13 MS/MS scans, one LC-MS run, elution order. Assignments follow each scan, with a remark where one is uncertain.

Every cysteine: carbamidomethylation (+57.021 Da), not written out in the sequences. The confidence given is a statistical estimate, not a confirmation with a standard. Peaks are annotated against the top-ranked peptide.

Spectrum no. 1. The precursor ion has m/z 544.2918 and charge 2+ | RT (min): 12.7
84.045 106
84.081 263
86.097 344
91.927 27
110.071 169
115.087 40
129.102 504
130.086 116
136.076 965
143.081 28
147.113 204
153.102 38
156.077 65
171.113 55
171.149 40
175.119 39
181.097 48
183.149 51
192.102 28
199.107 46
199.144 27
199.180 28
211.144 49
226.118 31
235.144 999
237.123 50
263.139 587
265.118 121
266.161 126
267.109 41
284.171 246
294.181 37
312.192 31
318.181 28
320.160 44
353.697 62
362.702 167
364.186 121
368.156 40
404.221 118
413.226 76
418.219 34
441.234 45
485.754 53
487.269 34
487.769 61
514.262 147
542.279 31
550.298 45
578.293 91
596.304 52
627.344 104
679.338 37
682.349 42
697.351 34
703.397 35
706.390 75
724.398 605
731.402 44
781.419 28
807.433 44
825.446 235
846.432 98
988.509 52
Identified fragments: 147.113 -> y(1) +K, 284.171 -> y(2) +H, 514.262 -> y(4) +TE, 627.344 -> y(5) +L, 724.398 -> y(6) +P, 362.702 -> y(6)++, 825.446 -> y(7) +T, 413.226 -> y(7)++, 988.509 -> y(8) +Y, 263.139 -> b(2) +VY, 364.186 -> b(3) +T, 129.102 -> y(1)-H2O, 130.086 -> y(1)-NH3, 266.161 -> y(2)-H2O, 706.390 -> y(6)-H2O, 353.697 -> y(6)-H2O++, 807.433 -> y(7)-H2O, 404.221 -> y(7)-H2O++, 485.754 -> y(8)-H2O++, 235.144 -> a(2), 171.113 -> internal TP-CO, 181.097 -> internal TP-H2O, 183.149 -> internal PL-CO, 199.107 -> internal TP, 211.144 -> internal PL, 237.123 -> internal YT-CO, 265.118 -> internal YT, 267.109 -> internal EH, 294.181 -> internal TPL-H2O, 312.192 -> internal TPL, 368.156 -> internal TEH, 441.234 -> internal PLTE, 578.293 -> internal PLTEH, 84.045 -> imm(E-H2O), 84.081 -> imm(K-NH3), 86.097 -> imm(L/I), 110.071 -> imm(H), 136.076 -> imm(Y)
Proposed peptide: VYTPLTEHK [confident, 98%]

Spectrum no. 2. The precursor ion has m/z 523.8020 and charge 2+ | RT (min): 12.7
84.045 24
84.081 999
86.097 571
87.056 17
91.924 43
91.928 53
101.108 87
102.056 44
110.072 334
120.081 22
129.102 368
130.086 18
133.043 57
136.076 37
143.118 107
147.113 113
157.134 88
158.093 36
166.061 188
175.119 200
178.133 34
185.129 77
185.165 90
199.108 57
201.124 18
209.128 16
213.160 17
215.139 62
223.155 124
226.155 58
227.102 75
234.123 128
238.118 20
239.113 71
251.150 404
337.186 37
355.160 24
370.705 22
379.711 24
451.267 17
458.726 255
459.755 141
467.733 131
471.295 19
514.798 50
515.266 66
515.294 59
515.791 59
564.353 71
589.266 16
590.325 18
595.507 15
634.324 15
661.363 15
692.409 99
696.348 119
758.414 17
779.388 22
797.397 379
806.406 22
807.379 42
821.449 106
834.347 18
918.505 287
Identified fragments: 175.119 -> y(1) +R, 451.267 -> y(3) +IY, 564.353 -> y(4) +L, 692.409 -> y(5) +Q, 821.449 -> y(6) +E, 918.505 -> y(7) +P, 459.755 -> y(7)++, 226.155 -> b(2) +KP, 158.093 -> y(1)-NH3, 209.128 -> b(2)-NH3, 337.186 -> b(3)-H2O, 101.108 -> a(1), 514.798 -> precursor-H2O++, 515.294 -> precursor-NH3++, 355.160 -> internal PEQ, 84.045 -> imm(E-H2O), 84.081 -> imm(K-NH3), 86.097 -> imm(L/I), 102.056 -> imm(E), 136.076 -> imm(Y), 515.791 -> precursor-NH3++ isotope
Proposed peptide: KPEQLIYR [fairly confident, 95%]

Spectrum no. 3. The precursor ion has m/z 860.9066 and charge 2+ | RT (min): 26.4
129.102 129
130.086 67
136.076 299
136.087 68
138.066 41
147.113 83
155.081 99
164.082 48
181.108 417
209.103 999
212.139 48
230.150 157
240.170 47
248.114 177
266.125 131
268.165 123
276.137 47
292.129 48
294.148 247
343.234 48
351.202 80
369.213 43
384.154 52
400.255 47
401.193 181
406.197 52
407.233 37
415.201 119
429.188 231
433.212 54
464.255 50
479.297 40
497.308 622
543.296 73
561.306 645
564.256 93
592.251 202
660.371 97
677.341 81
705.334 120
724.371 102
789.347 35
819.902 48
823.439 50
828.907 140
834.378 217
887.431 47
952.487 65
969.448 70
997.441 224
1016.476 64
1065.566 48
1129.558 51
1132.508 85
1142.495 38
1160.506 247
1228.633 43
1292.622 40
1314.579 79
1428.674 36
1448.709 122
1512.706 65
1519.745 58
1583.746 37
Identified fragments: none
Proposed peptide: unassigned

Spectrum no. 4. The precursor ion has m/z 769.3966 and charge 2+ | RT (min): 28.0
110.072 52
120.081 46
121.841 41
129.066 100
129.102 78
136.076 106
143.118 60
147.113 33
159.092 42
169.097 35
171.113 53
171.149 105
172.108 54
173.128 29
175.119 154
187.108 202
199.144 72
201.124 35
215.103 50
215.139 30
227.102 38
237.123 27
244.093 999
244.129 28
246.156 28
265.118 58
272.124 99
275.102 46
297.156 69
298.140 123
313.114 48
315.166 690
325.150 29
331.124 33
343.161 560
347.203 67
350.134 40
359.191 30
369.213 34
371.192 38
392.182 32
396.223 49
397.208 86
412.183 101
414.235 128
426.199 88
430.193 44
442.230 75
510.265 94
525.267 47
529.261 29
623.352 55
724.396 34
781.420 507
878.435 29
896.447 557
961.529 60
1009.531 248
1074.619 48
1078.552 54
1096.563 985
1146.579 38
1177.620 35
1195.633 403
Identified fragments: 175.119 -> y(1) +R, 246.156 -> y(2) +A, 347.203 -> y(3) +T, 510.265 -> y(4) +Y, 1096.563 -> y(10), 1195.633 -> y(11) +V, 129.066 -> b(2) +AG, 244.093 -> b(3) +D, 343.161 -> b(4) +V, 442.230 -> b(5) +V, 1078.552 -> y(10)-H2O, 1177.620 -> y(11)-H2O, 325.150 -> b(4)-H2O, 315.166 -> a(4), 414.235 -> a(5), 171.149 -> internal VV-CO, 173.128 -> internal LS-CO, 187.108 -> internal DV-CO, 199.144 -> internal VV, 201.124 -> internal LS, 215.103 -> internal DV, 237.123 -> internal YT-CO, 265.118 -> internal YT, 272.124 -> internal GDV, 359.191 -> internal LSGT, 371.192 -> internal GDVV, 136.076 -> imm(Y)
Proposed peptide: AGDVVELSGTVYTAR [confident, 98%]

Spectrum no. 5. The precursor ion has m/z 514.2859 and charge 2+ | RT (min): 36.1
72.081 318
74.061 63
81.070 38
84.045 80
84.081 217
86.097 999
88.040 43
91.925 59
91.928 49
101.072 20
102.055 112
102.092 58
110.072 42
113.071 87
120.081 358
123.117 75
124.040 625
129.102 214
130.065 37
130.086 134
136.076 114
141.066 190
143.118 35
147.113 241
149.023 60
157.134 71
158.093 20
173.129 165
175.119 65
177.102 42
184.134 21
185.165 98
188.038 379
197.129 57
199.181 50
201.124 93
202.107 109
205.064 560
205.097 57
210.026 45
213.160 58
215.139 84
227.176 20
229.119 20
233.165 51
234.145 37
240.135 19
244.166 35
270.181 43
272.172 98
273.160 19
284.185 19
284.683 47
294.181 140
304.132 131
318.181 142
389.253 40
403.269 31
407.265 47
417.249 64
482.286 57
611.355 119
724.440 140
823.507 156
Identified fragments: 147.113 -> y(1) +K, 294.181 -> y(2) +F, 407.265 -> y(3) +I, 611.355 -> y(5) +GF, 724.440 -> y(6) +I, 823.507 -> y(7) +V, 205.064 -> b(2) +GM(ox), 304.132 -> b(3) +V, 129.102 -> y(1)-H2O, 130.086 -> y(1)-NH3, 389.253 -> y(3)-H2O, 141.066 -> b(2)-CH4SO, 240.135 -> b(3)-CH4SO, 482.286 -> precursor-CH4SO++, 177.102 -> internal GF-CO, 185.165 -> internal VI-CO, 205.097 -> internal GF, 213.160 -> internal VI, 270.181 -> internal VIG, 318.181 -> internal IGF, 417.249 -> internal VIGF, 72.081 -> imm(V), 84.081 -> imm(K-NH3), 86.097 -> imm(L/I), 120.081 -> imm(F)
Proposed peptide: GM(ox)VIGFIFK [fairly confident, 90%]

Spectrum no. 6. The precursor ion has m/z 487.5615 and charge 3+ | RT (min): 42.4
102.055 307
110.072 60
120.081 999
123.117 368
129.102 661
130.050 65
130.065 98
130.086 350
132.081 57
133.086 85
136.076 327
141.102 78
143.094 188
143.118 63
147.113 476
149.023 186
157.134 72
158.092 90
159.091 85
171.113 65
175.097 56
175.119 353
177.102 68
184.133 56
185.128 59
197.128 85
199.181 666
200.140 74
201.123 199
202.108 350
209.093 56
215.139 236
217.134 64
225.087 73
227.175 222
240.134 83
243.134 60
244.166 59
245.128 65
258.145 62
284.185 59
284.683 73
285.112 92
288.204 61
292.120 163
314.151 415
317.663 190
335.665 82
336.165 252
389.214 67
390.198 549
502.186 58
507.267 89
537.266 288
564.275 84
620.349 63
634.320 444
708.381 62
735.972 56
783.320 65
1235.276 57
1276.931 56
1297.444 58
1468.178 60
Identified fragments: none
Proposed peptide: no confident match

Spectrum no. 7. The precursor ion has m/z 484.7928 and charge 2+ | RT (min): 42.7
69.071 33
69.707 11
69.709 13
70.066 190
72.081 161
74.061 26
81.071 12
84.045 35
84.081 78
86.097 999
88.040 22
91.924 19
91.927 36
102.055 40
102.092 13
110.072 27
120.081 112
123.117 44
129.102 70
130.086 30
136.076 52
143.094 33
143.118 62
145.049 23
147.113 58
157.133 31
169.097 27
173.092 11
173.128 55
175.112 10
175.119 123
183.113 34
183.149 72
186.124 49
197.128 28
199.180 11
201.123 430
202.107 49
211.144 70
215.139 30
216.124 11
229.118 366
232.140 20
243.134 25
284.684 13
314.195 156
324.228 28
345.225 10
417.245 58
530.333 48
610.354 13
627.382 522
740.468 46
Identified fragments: 175.119 -> y(1) +R, 417.245 -> y(3) +LE, 530.333 -> y(4) +L, 627.382 -> y(5) +P, 314.195 -> y(5)++, 740.468 -> y(6) +I, 229.118 -> b(2) +DL, 610.354 -> y(5)-NH3, 88.040 -> a(1), 201.123 -> a(2), 183.149 -> internal IP-CO, 211.144 -> internal IP, 215.139 -> internal LE-CO, 243.134 -> internal LE, 324.228 -> internal LIP, 70.066 -> imm(P), 84.045 -> imm(E-H2O), 86.097 -> imm(L/I), 102.055 -> imm(E)
Proposed peptide: DLIPLLER [leaning, 80%] / something unlisted [doubtful, 20%]

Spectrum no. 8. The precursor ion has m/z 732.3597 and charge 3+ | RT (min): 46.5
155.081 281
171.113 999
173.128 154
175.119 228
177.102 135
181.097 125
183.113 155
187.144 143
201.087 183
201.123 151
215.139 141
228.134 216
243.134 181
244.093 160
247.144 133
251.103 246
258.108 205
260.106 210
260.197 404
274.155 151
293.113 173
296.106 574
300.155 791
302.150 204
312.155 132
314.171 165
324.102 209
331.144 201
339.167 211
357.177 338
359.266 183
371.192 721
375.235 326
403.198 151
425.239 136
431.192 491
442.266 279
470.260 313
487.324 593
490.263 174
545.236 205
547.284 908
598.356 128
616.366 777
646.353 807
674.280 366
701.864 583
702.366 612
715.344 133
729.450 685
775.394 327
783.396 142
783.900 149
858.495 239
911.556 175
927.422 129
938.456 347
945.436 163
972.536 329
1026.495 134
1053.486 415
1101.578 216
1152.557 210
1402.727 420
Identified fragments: none
Proposed peptide: no reliable match

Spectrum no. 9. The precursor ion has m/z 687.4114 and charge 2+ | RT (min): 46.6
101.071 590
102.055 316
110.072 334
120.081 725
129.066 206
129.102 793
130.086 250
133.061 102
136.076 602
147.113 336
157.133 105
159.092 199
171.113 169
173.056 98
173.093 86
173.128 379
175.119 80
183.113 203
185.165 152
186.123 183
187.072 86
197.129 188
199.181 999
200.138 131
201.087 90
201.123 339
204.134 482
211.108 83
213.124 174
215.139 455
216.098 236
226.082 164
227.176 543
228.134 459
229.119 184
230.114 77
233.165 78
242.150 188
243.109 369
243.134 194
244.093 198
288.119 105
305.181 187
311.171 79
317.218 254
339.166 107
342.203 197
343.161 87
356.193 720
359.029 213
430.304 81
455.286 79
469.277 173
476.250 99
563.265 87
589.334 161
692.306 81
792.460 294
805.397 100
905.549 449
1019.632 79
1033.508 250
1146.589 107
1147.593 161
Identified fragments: 147.113 -> y(1) +K, 204.134 -> y(2) +G, 317.218 -> y(3) +L, 430.304 -> y(4) +L, 792.460 -> y(7) +SQF, 905.549 -> y(8) +L, 228.134 -> b(2) +IN, 356.193 -> b(3) +Q, 469.277 -> b(4) +I, 129.102 -> y(1)-H2O, 130.086 -> y(1)-NH3, 186.123 -> y(2)-H2O, 211.108 -> b(2)-NH3, 339.166 -> b(3)-NH3, 200.138 -> a(2), 476.250 -> internal LSQF, 101.071 -> imm(Q), 120.081 -> imm(F)
Proposed peptide: INQILSQFLLGK [confident, 99%]

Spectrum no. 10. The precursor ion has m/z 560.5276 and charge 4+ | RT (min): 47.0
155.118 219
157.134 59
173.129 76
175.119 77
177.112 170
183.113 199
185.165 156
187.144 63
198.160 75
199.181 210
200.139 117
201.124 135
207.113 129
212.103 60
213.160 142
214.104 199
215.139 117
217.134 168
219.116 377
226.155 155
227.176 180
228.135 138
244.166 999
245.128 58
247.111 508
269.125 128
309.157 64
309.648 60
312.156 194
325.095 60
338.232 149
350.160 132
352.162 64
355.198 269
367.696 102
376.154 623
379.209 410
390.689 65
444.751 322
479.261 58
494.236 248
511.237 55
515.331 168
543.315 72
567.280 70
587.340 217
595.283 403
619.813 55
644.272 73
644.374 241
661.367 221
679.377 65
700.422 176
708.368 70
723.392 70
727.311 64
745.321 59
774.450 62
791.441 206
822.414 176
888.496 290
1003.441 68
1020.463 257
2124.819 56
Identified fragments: none
Proposed peptide: no peptide assigned

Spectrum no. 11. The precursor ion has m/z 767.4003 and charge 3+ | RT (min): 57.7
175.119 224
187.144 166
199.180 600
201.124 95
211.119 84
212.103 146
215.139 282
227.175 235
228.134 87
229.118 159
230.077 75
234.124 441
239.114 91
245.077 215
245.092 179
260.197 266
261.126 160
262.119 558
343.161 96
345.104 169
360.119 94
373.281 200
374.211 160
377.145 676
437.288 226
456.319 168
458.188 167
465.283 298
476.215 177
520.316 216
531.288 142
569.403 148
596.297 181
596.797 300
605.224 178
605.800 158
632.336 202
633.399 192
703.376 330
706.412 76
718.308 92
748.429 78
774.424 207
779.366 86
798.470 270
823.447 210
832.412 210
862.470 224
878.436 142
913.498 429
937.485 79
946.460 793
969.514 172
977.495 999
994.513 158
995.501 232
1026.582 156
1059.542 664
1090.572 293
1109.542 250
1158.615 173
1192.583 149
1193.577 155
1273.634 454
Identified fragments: none
Proposed peptide: unknown

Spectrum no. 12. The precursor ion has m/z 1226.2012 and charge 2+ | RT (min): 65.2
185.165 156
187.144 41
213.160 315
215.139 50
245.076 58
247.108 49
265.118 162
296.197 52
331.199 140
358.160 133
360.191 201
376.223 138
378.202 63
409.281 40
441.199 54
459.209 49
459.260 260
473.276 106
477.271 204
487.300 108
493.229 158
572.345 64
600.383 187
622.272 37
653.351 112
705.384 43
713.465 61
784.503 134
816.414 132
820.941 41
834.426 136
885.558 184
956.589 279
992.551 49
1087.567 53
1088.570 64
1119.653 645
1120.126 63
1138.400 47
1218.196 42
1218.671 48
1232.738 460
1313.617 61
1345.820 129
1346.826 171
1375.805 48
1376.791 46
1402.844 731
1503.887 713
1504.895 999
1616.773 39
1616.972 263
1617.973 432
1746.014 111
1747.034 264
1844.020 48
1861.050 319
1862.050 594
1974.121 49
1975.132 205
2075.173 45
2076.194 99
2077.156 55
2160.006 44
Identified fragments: none
Proposed peptide: unassigned

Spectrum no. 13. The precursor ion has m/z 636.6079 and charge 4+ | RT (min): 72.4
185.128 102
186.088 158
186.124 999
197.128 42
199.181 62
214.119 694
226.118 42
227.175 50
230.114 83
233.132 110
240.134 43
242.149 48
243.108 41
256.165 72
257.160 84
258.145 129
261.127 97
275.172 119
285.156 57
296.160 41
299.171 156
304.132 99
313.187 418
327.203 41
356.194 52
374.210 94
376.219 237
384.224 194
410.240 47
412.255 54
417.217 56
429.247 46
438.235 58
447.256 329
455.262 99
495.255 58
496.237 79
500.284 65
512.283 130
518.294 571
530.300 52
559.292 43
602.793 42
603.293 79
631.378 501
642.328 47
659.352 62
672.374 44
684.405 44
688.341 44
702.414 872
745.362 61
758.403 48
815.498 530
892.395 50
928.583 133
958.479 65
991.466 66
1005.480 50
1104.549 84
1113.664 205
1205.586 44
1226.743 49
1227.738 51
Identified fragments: 275.172 -> y(2) +QK, 376.219 -> y(3) +T, 447.256 -> y(4) +A, 518.294 -> y(5) +A, 631.378 -> y(6) +L, 702.414 -> y(7) +A, 815.498 -> y(8) +L, 928.583 -> y(9) +I, 1113.664 -> y(11) +GQ, 1226.743 -> y(12) +L, 214.119 -> b(2) +NV, 313.187 -> b(3) +V, 384.224 -> b(4) +A, 455.262 -> b(5) +A, 512.283 -> b(6) +G, 659.352 -> b(7) +F, 958.479 -> b(11), 257.160 -> y(2)-H2O, 258.145 -> y(2)-NH3, 429.247 -> y(4)-H2O, 500.284 -> y(5)-H2O, 684.405 -> y(7)-H2O, 296.160 -> b(3)-NH3, 438.235 -> b(5)-NH3, 495.255 -> b(6)-NH3, 642.328 -> b(7)-NH3, 186.124 -> a(2), 185.128 -> internal LA, 186.088 -> internal GQ, 199.181 -> internal LL-CO, 227.175 -> internal LL, 230.114 -> internal TQ, 233.132 -> internal M(ox)L-CO, 242.149 -> internal QI, 243.108 -> internal GGQ, 256.165 -> internal ALA, 261.127 -> internal M(ox)L, 285.156 -> internal QGV, 299.171 -> internal LGQ, 304.132 -> internal GVM(ox), 327.203 -> internal ALAA, 374.210 -> internal M(ox)LL, 412.255 -> internal LLGQ, 417.217 -> internal GVM(ox)L, 1227.738 -> y(12) isotope
Proposed peptide: NVVAAGFGGQGVM(ox)LLGQILALAATQK [confident, 99%]

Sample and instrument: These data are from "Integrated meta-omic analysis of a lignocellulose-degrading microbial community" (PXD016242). The sample: organism: SEM1b microbial consortium (Ruminiclostridium thermocellum, Coprothermobacter proteolyticus, Methanothermobacter thermautotrophicus and others); material: cells from culture; medium: spruce cellulose medium; time: 13 h. The enzyme used for digestion was trypsin. The mass spectrometer used was Q Exactive, with HCD as the fragmentation method.